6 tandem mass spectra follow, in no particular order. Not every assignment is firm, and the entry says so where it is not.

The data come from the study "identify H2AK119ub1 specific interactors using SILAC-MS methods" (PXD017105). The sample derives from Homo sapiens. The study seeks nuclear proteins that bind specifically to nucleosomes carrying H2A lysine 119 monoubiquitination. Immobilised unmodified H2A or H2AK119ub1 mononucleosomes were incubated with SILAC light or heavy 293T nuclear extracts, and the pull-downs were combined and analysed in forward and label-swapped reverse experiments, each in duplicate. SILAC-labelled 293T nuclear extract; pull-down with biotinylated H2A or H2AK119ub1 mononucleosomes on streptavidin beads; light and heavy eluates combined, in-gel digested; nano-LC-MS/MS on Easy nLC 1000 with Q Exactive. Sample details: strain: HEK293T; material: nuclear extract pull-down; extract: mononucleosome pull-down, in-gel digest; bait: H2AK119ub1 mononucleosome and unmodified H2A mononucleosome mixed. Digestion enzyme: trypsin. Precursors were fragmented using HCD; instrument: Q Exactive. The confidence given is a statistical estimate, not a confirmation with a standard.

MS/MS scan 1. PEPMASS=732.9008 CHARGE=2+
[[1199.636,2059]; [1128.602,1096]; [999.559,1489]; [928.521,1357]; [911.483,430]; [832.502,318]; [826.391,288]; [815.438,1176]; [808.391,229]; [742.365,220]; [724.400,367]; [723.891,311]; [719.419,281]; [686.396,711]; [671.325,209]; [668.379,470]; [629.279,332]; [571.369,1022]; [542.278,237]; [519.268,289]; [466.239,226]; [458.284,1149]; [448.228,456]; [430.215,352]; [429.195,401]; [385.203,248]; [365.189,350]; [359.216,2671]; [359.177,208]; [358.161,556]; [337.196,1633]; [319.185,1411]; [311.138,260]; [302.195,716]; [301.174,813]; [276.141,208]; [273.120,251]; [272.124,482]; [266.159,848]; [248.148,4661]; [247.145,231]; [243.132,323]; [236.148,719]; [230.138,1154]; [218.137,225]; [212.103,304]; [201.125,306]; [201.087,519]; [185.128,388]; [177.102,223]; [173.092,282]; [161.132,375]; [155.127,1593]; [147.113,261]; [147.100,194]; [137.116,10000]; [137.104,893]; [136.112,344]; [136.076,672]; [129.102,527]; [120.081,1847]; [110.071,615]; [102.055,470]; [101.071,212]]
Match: EK(+8.01)AEALEDLVGFK(+8.01)
Confidence: 99%
Precursor mass error: +1.9 ppm; Protein's organism: Homo sapiens; Precursor neutral mass: 1463.787 Da; Order not fixed by the main ion series: none
Ion assignments:
[[1199.636,2059] = y11; [1128.602,1096] = y10; [999.559,1489] = y9; [928.521,1357] = y8; [911.483,430] = ?; [832.502,318] = ?; [826.391,288] = ?; [815.438,1176] = y7; [808.391,229] = ?; [742.365,220] = ?; [724.400,367] = ?; [723.891,311] = precursor-H2O 2+; [719.419,281] = ?; [686.396,711] = y6; [671.325,209] = ?; [668.379,470] = y12 2+; [629.279,332] = ?; [571.369,1022] = y5; [542.278,237] = ?; [519.268,289] = b5-H2O; [466.239,226] = b4; [458.284,1149] = y4; [448.228,456] = b4-H2O; [430.215,352] = ?; [429.195,401] = internal ALED; [385.203,248] = ?; [365.189,350] = ?; [359.216,2671] = y3; [359.177,208] = ?; [358.161,556] = internal LED; [337.196,1633] = b3; [319.185,1411] = b3-H2O; [311.138,260] = ?; [302.195,716] = y2; [301.174,813] = ?; [276.141,208] = ?; [273.120,251] = ?; [272.124,482] = internal AEA; [266.159,848] = b2; [248.148,4661] = b2-H2O; [247.145,231] = ?; [243.132,323] = internal LE; [236.148,719] = ?; [230.138,1154] = ?; [218.137,225] = ?; [212.103,304] = ?; [201.125,306] = ?; [201.087,519] = internal AE; [185.128,388] = internal AL; [177.102,223] = ?; [173.092,282] = internal AE-CO; [161.132,375] = ?; [155.127,1593] = y1; [147.113,261] = ?; [147.100,194] = ?; [137.116,10000] = y1-H2O; [137.104,893] = ?; [136.112,344] = ?; [136.076,672] = ?; [129.102,527] = ?; [120.081,1847] = F immonium; [110.071,615] = ?; [102.055,470] = a1; [101.071,212] = ?]

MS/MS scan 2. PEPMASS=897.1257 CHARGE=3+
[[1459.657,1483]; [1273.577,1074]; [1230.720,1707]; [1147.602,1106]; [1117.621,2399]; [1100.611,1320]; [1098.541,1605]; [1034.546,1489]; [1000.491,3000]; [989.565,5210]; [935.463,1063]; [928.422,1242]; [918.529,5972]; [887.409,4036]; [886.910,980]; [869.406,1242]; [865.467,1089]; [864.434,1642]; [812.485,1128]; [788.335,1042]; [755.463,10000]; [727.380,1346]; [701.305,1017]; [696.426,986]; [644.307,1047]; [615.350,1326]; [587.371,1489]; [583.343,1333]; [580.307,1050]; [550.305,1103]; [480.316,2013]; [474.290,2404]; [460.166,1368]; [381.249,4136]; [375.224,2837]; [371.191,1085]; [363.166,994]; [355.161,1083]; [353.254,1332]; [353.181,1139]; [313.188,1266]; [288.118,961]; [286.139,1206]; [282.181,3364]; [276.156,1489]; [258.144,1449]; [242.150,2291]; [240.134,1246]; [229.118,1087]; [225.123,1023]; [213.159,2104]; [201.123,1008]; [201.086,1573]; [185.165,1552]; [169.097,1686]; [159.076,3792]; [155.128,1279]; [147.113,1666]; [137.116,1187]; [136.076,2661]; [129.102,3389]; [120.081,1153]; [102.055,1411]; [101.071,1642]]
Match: KEEENASVIDSAE(+57.02)LQAYPALVVEK
Confidence: 65%
Could also be: KEEENASVID(+57.02)SAELQAYPALVVEK, 10%
The site of the modification is ambiguous.
Precursor neutral mass: 2688.355 Da
Ion assignments for the leading candidate:
[[1459.657,1483] = b13; [1273.577,1074] = b12; [1230.720,1707] = y11; [1147.602,1106] = ?; [1117.621,2399] = y10; [1100.611,1320] = y10-NH3; [1098.541,1605] = ?; [1034.546,1489] = ?; [1000.491,3000] = b9; [989.565,5210] = y9; [935.463,1063] = ?; [928.422,1242] = ?; [918.529,5972] = y8; [887.409,4036] = b8; [886.910,980] = ?; [869.406,1242] = b8-H2O; [865.467,1089] = ?; [864.434,1642] = ?; [812.485,1128] = ?; [788.335,1042] = b7; [755.463,10000] = y7; [727.380,1346] = ?; [701.305,1017] = b6; [696.426,986] = ?; [644.307,1047] = ?; [615.350,1326] = ?; [587.371,1489] = y5; [583.343,1333] = ?; [580.307,1050] = ?; [550.305,1103] = y10-H2O 2+; [480.316,2013] = internal PALVV; [474.290,2404] = y4; [460.166,1368] = internal DSAE(+57.02); [381.249,4136] = internal PALV; [375.224,2837] = y3; [371.191,1085] = internal AE(+57.02)L; [363.166,994] = internal QAY; [355.161,1083] = ?; [353.254,1332] = ?; [353.181,1139] = internal AE(+57.02)L-H2O; [313.188,1266] = internal LQA; [288.118,961] = ?; [286.139,1206] = ?; [282.181,3364] = internal PAL; [276.156,1489] = y2; [258.144,1449] = b2; [242.150,2291] = internal LQ; [240.134,1246] = b2-H2O; [229.118,1087] = internal ID; [225.123,1023] = ?; [213.159,2104] = internal VI; [201.123,1008] = internal ID-CO; [201.086,1573] = ?; [185.165,1552] = internal VI-CO; [169.097,1686] = internal PA; [159.076,3792] = internal AS; [155.128,1279] = ?; [147.113,1666] = y1; [137.116,1187] = ?; [136.076,2661] = Y immonium; [129.102,3389] = y1-H2O; [120.081,1153] = ?; [102.055,1411] = E immonium; [101.071,1642] = Q immonium]

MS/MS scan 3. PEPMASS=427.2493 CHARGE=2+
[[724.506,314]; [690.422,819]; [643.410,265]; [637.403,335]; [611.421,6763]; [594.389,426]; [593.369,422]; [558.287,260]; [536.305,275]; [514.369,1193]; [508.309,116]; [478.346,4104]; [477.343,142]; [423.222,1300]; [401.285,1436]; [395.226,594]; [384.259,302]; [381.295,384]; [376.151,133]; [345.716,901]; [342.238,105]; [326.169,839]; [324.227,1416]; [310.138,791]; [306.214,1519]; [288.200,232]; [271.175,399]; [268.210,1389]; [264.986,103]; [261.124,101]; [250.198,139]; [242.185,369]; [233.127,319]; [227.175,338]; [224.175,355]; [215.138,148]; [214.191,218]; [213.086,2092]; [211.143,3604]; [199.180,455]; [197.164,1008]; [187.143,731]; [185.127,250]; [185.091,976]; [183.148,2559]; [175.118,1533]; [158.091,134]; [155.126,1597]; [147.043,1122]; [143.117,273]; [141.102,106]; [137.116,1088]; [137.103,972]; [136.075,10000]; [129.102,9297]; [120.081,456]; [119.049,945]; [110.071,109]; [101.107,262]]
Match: YPDPLIK(+8.01)
Confidence: 99%
Precursor mass error: +0.5 ppm; Precursor neutral mass: 852.484 Da; Order not fixed by the main ion series: none
Ion assignments:
[[724.506,314] = ?; [690.422,819] = y6; [643.410,265] = ?; [637.403,335] = ?; [611.421,6763] = ?; [594.389,426] = ?; [593.369,422] = y5; [558.287,260] = ?; [536.305,275] = internal PDPLI; [514.369,1193] = ?; [508.309,116] = ?; [478.346,4104] = y4; [477.343,142] = ?; [423.222,1300] = internal PDPL; [401.285,1436] = ?; [395.226,594] = ?; [384.259,302] = ?; [381.295,384] = y3; [376.151,133] = b3; [345.716,901] = y6 2+; [342.238,105] = ?; [326.169,839] = internal DPL; [324.227,1416] = internal PLI; [310.138,791] = internal PDP; [306.214,1519] = ?; [288.200,232] = ?; [271.175,399] = ?; [268.210,1389] = y2; [264.986,103] = ?; [261.124,101] = b2; [250.198,139] = y2-H2O; [242.185,369] = ?; [233.127,319] = a2; [227.175,338] = ?; [224.175,355] = ?; [215.138,148] = ?; [214.191,218] = ?; [213.086,2092] = ?; [211.143,3604] = ?; [199.180,455] = ?; [197.164,1008] = ?; [187.143,731] = ?; [185.127,250] = ?; [185.091,976] = ?; [183.148,2559] = ?; [175.118,1533] = ?; [158.091,134] = ?; [155.126,1597] = y1; [147.043,1122] = ?; [143.117,273] = ?; [141.102,106] = ?; [137.116,1088] = y1-H2O; [137.103,972] = ?; [136.075,10000] = Y immonium; [129.102,9297] = ?; [120.081,456] = ?; [119.049,945] = ?; [110.071,109] = ?; [101.107,262] = ?]

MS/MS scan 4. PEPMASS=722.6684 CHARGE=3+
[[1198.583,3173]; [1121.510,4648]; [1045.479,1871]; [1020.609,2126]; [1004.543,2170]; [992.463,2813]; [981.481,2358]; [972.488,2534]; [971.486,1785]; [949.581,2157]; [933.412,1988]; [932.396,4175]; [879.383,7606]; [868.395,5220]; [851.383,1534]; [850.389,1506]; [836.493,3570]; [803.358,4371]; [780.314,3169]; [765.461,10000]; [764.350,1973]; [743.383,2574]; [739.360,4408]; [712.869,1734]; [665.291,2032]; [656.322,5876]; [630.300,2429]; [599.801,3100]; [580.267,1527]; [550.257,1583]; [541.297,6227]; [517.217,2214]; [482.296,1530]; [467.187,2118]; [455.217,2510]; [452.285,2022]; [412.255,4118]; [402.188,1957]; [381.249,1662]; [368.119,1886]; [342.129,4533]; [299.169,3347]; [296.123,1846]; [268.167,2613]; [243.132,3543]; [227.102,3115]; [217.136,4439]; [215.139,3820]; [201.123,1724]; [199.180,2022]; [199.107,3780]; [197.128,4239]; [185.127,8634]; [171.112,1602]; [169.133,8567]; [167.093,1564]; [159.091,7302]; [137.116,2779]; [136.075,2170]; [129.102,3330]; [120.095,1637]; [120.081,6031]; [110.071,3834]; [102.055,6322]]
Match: DPTVHDDVLELEM(+15.99)DELNR(+10.01)
Confidence: 99%
Precursor mass error: +0.5 ppm; Protein's organism: Homo sapiens; Precursor neutral mass: 2164.983 Da; Order not fixed by the main ion series: D1-H5
Ion assignments:
[[1198.583,3173] = ?; [1121.510,4648] = b10; [1045.479,1871] = y8; [1020.609,2126] = ?; [1004.543,2170] = ?; [992.463,2813] = b9; [981.481,2358] = y8-CH4SO; [972.488,2534] = ?; [971.486,1785] = ?; [949.581,2157] = ?; [933.412,1988] = ?; [932.396,4175] = y7; [879.383,7606] = b8; [868.395,5220] = y14-H2O 2+; [851.383,1534] = a8; [850.389,1506] = ?; [836.493,3570] = ?; [803.358,4371] = y6; [780.314,3169] = b7; [765.461,10000] = ?; [764.350,1973] = ?; [743.383,2574] = ?; [739.360,4408] = y6-CH4SO; [712.869,1734] = ?; [665.291,2032] = b6; [656.322,5876] = y5; [630.300,2429] = ?; [599.801,3100] = ?; [580.267,1527] = ?; [550.257,1583] = b5; [541.297,6227] = y4; [517.217,2214] = ?; [482.296,1530] = ?; [467.187,2118] = internal VHDD; [455.217,2510] = ?; [452.285,2022] = ?; [412.255,4118] = y3; [402.188,1957] = y6 2+; [381.249,1662] = ?; [368.119,1886] = internal HDD; [342.129,4533] = ?; [299.169,3347] = y2; [296.123,1846] = b3-H2O; [268.167,2613] = ?; [243.132,3543] = ?; [227.102,3115] = ?; [217.136,4439] = ?; [215.139,3820] = ?; [201.123,1724] = ?; [199.180,2022] = ?; [199.107,3780] = ?; [197.128,4239] = ?; [185.127,8634] = y1; [171.112,1602] = ?; [169.133,8567] = ?; [167.093,1564] = ?; [159.091,7302] = ?; [137.116,2779] = ?; [136.075,2170] = ?; [129.102,3330] = ?; [120.095,1637] = ?; [120.081,6031] = ?; [110.071,3834] = H immonium; [102.055,6322] = E immonium]

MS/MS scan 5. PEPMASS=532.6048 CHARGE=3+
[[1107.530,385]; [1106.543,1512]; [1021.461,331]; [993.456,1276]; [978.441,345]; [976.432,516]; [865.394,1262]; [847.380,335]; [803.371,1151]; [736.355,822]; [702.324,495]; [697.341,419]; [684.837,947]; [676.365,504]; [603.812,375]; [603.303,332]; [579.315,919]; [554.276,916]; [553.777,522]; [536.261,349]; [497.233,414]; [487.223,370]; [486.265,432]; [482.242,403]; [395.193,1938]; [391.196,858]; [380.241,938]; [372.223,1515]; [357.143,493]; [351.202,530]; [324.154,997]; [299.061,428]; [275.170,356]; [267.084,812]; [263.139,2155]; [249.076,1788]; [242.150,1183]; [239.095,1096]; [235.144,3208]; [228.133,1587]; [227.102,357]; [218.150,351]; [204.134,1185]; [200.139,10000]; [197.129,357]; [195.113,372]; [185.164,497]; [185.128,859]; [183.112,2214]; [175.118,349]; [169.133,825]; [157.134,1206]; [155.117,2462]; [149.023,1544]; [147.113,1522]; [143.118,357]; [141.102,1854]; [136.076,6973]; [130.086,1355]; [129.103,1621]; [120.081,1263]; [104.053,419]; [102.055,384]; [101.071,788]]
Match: NIYVLQELDNPGAK and a sodium ion in place of a proton (+21.982 Da), position not fixed by the fragments
Confidence: 90%
Protein's organism: Homo sapiens; Precursor neutral mass: 1594.793 Da
Ion assignments:
[[1107.530,385] = ?; [1106.543,1512] = y10; [1021.461,331] = ?; [993.456,1276] = y9; [978.441,345] = ?; [976.432,516] = y9-NH3; [865.394,1262] = y8; [847.380,335] = y8-H2O; [803.371,1151] = ?; [736.355,822] = y7; [702.324,495] = ?; [697.341,419] = ?; [684.837,947] = y12 2+; [676.365,504] = ?; [603.812,375] = ?; [603.303,332] = y11 2+; [579.315,919] = ?; [554.276,916] = ?; [553.777,522] = y10 2+; [536.261,349] = ?; [497.233,414] = y9 2+; [487.223,370] = ?; [486.265,432] = y5; [482.242,403] = ?; [395.193,1938] = ?; [391.196,858] = b3; [380.241,938] = ?; [372.223,1515] = y4; [357.143,493] = ?; [351.202,530] = ?; [324.154,997] = ?; [299.061,428] = ?; [275.170,356] = y3; [267.084,812] = ?; [263.139,2155] = internal YV; [249.076,1788] = ?; [242.150,1183] = internal LQ; [239.095,1096] = ?; [235.144,3208] = internal YV-CO; [228.133,1587] = b2; [227.102,357] = ?; [218.150,351] = y2; [204.134,1185] = ?; [200.139,10000] = a2; [197.129,357] = ?; [195.113,372] = ?; [185.164,497] = ?; [185.128,859] = ?; [183.112,2214] = ?; [175.118,349] = ?; [169.133,825] = ?; [157.134,1206] = ?; [155.117,2462] = ?; [149.023,1544] = ?; [147.113,1522] = y1; [143.118,357] = ?; [141.102,1854] = ?; [136.076,6973] = Y immonium; [130.086,1355] = y1-NH3; [129.103,1621] = y1-H2O; [120.081,1263] = ?; [104.053,419] = ?; [102.055,384] = E immonium; [101.071,788] = Q immonium]

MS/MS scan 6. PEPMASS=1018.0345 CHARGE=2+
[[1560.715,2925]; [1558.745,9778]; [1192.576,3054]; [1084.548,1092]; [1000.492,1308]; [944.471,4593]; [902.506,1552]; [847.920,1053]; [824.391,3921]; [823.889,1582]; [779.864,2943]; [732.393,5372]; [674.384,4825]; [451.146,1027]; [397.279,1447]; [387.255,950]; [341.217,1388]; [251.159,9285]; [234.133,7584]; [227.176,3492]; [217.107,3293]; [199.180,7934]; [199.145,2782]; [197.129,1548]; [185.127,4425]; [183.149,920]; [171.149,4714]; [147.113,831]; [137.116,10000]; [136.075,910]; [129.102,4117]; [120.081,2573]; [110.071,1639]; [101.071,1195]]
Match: LINK(+8.01)PGPDTFPDYGDVLR(+10.01)
Confidence: 90%
Precursor mass error: +0.2 ppm; Protein's organism: Homo sapiens; Precursor neutral mass: 2034.054 Da; Order not fixed by the main ion series: P5-D8, T9-F10, P11-D12, Y13-D15, V16-L17
Ion assignments:
[[1560.715,2925] = ?; [1558.745,9778] = y14; [1192.576,3054] = y10; [1084.548,1092] = ?; [1000.492,1308] = ?; [944.471,4593] = y8; [902.506,1552] = ?; [847.920,1053] = y15 2+; [824.391,3921] = ?; [823.889,1582] = ?; [779.864,2943] = y14 2+; [732.393,5372] = y6; [674.384,4825] = ?; [451.146,1027] = internal DYGD; [397.279,1447] = y3; [387.255,950] = ?; [341.217,1388] = b3; [251.159,9285] = internal NK(+8.01); [234.133,7584] = ?; [227.176,3492] = b2; [217.107,3293] = ?; [199.180,7934] = a2; [199.145,2782] = ?; [197.129,1548] = ?; [185.127,4425] = y1; [183.149,920] = ?; [171.149,4714] = ?; [147.113,831] = ?; [137.116,10000] = ?; [136.075,910] = Y immonium; [129.102,4117] = ?; [120.081,2573] = F immonium; [110.071,1639] = ?; [101.071,1195] = ?]